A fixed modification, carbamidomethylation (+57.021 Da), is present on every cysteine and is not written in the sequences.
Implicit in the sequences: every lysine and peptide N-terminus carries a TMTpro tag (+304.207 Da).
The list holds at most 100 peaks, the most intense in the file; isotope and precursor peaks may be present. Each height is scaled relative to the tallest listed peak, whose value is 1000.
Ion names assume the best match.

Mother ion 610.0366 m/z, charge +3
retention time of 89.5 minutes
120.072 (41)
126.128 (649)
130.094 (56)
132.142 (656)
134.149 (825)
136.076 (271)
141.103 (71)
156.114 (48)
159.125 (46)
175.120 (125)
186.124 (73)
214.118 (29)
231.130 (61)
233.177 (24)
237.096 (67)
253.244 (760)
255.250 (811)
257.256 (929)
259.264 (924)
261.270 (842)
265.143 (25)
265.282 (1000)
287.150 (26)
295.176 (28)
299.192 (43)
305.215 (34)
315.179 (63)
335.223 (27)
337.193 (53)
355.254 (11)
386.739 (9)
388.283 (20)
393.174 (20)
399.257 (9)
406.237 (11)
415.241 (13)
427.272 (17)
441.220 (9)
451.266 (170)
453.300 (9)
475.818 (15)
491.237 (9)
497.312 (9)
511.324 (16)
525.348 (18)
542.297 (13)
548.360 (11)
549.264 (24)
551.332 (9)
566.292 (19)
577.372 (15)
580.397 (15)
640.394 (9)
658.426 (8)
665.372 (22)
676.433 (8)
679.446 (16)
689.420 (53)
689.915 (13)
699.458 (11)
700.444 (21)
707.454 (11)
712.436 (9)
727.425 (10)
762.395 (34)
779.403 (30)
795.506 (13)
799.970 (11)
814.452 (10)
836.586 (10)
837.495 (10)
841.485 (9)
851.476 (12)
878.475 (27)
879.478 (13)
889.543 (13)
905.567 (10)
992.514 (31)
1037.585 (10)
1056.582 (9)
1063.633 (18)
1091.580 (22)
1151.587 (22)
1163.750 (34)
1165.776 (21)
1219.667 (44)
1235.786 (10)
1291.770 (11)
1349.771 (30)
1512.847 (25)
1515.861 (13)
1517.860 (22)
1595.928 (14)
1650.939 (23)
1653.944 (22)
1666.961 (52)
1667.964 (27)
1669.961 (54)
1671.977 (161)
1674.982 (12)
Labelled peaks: 175.120: y1, 451.266: y3, 566.292: y4, 665.372: y5, 779.403: y6, 878.475: y7, 992.514: y8, 1091.580: y9, 836.586: b2, 475.818: b3²⁺, 525.348: b4²⁺, 1163.750: b5, 689.420: b7²⁺, 549.264: y4-NH3, 136.076: immonium Y, 305.215: tag ion, 126.128: reporter ion, 132.142: reporter ion, 134.149: reporter ion, 879.478: y7 13C
Interpretation: KVNVNVDYIR, probability 90%
Calculated monoisotopic mass: 1827.0864 Da | Precursor mass error: +0.9 ppm | Cleavages seen: 8 of 9 | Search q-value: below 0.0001 | Measured neutral mass: 1827.088 Da | Order not fixed by the main ion series: Y8-I9

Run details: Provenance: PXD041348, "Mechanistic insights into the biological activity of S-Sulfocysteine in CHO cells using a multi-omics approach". The specimen is from Cricetulus griseus. Recorded for this sample: run type: fraction series; strain: CHO-K1 GS; material: cells; extract: tryptic peptides, high pH reversed-phase fraction; fraction: fraction 4. The digest was prepared with trypsin. Data acquired on timsTOF Pro.